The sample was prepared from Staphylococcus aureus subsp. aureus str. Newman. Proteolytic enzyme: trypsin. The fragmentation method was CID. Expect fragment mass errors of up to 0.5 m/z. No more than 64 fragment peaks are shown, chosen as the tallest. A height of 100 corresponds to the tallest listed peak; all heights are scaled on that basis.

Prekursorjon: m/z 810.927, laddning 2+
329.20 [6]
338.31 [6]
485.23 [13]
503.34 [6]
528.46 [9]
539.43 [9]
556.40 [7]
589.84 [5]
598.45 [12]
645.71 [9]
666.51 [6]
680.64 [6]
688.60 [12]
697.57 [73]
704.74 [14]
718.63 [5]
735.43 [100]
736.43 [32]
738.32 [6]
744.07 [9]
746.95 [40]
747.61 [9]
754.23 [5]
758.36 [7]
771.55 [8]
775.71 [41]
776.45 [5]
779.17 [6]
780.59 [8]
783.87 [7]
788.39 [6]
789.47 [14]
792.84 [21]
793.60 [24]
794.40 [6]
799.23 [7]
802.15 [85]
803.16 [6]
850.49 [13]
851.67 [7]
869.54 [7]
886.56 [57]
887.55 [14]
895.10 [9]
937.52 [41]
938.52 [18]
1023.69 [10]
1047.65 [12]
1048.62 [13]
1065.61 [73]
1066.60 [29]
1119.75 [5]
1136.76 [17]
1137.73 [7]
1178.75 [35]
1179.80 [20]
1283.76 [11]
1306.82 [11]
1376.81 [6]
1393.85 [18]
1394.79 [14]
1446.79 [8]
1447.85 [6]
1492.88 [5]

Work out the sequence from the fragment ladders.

Precursor m/z = 810.927, charge = 2+, neutral mass = 1619.839 Da.

The y series goes from the C-terminus, and its starting value is water plus a proton (19.018):
y2 338.31: +319.29 = a gap that fits R + Y (order open)
y3 485.23: +146.92 = F
y4 598.45: +113.22 = L/I
y5 735.43: +136.98 = H
y6 850.49: +115.06 = D
y7 937.52: +87.03 = S
y8 1065.61: +128.09 = K/Q
y9 1178.75: +113.14 = L/I
y10 1306.82: +128.07 = K/Q
y11 1393.85: +87.03 = S
y12 1492.88: +99.03 = V
Interval from the last y ion to the full peptide (MH+): 127.97 = K/Q

Here is the b series, read from the N-terminus and starting from a proton (1.007):
b 556.40: +555.39 = a stretch that the mass alone does not identify
b 771.55: +215.15 = a gap that fits K/Q + S, or N + T (order open)
b 886.56: +115.01 = D
b 1023.69: +137.13 = H
b 1136.76: +113.07 = L/I
b 1283.76: +147.00 = F
b 1446.79: +163.03 = Y
MH+ - H2O - last b ion: 156.05 = R

Result: KVSQIQSDHLFYR, 1619.842 Da (calculated). Telling L from I or K from Q takes more than these masses.

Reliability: confident
Peaks accounted for:
338.31 → y2
485.23 → y3
598.45 → y4
735.43 → y5
850.49 → y6
937.52 → y7
1065.61 → y8
1178.75 → y9
589.84 → y9^2
1306.82 → y10
1393.85 → y11
697.57 → y11^2
1492.88 → y12
746.95 → y12^2
556.40 → b5
771.55 → b7
886.56 → b8
1023.69 → b9
1136.76 → b10
1283.76 → b11
1446.79 → b12
718.63 → y5-NH3
1047.65 → y8-H2O
1048.62 → y8-NH3
1376.81 → y11-NH3
688.60 → y11-H2O^2
539.43 → b5-NH3
666.51 → b6-H2O
869.54 → b8-NH3
1119.75 → b10-NH3
528.46 → a5
802.15 → precursor-H2O^2
736.43 → y5 isotope
851.67 → y6 isotope
887.55 → b8 isotope
938.52 → y7 isotope
1066.60 → y8 isotope
1137.73 → b10 isotope
1179.80 → y9 isotope
1394.79 → y11 isotope
1447.85 → b12 isotope